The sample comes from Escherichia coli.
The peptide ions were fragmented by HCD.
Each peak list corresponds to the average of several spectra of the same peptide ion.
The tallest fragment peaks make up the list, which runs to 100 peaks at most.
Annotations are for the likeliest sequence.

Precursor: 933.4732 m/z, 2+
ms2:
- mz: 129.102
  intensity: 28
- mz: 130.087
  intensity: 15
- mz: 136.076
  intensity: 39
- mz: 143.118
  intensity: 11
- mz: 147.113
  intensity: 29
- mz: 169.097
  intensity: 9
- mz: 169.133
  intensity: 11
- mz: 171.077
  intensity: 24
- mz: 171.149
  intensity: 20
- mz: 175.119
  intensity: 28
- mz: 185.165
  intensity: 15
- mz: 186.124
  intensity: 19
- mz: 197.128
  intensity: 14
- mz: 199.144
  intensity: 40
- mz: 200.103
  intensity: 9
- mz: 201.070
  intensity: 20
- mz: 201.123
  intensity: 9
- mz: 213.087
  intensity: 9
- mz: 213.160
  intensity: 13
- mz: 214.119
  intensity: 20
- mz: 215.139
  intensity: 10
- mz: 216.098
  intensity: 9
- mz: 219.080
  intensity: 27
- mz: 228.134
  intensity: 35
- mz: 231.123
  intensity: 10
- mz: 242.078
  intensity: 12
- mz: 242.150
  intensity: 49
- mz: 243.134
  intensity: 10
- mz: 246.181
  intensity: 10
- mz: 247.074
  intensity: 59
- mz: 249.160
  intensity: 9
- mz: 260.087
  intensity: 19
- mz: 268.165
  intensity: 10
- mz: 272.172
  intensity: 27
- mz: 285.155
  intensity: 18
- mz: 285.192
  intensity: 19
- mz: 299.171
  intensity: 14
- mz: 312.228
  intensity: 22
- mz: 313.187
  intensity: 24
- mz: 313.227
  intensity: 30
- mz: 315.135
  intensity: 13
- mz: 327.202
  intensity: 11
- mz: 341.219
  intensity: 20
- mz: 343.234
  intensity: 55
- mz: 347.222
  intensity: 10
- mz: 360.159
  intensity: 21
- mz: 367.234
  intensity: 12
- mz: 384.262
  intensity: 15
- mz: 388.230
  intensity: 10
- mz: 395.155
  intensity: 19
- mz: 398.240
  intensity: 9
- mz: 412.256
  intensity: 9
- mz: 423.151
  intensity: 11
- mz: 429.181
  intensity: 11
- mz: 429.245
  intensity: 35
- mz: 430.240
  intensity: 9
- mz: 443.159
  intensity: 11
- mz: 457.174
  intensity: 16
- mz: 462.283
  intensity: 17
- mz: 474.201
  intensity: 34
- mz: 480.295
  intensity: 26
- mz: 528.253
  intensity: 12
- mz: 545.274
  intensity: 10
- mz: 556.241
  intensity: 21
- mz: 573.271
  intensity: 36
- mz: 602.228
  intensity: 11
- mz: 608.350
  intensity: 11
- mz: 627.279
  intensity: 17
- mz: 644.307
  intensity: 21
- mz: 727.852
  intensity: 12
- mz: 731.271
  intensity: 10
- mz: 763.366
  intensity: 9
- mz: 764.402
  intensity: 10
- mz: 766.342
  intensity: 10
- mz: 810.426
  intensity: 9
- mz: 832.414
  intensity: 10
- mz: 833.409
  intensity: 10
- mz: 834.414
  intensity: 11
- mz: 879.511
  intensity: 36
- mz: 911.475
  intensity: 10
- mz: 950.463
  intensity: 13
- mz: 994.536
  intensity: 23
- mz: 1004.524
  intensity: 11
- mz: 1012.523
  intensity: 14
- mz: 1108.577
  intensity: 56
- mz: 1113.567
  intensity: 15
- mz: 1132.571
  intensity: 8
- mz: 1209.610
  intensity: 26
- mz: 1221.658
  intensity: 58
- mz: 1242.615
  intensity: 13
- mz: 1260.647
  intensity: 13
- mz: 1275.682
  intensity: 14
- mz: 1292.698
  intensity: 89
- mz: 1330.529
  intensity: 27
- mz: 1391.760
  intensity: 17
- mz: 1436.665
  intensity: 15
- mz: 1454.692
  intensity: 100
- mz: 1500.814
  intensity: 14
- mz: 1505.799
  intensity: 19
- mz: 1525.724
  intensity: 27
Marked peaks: 175.119 -> y1, 388.230 -> y3, 764.402 -> y6, 911.475 -> y7, 1012.523 -> y8, 1113.567 -> y9, 1242.615 -> y10, 1454.692 -> y12, 727.852 -> y12++, 1525.724 -> y13, 763.366 -> y13++, 242.150 -> b3, 341.219 -> b4, 412.256 -> b5, 313.227 -> a4, 384.262 -> a5, 136.076 -> imm(Y)
Peptide: AGLVAPDETTFNYVK(fo)GR
Confidence: confident
Could also be: none
Formula: C83H128N22O27; Monoisotopic mass: 1864.9319 Da; Intensity explained: 20%; Bond coverage: 10 of 16; Protein match: 3-isopropylmalate dehydratase large subunit (leuC, P0A6A6); Order not shown by the fragments: A1-L3, P6-D7, N12-V14, K15-G16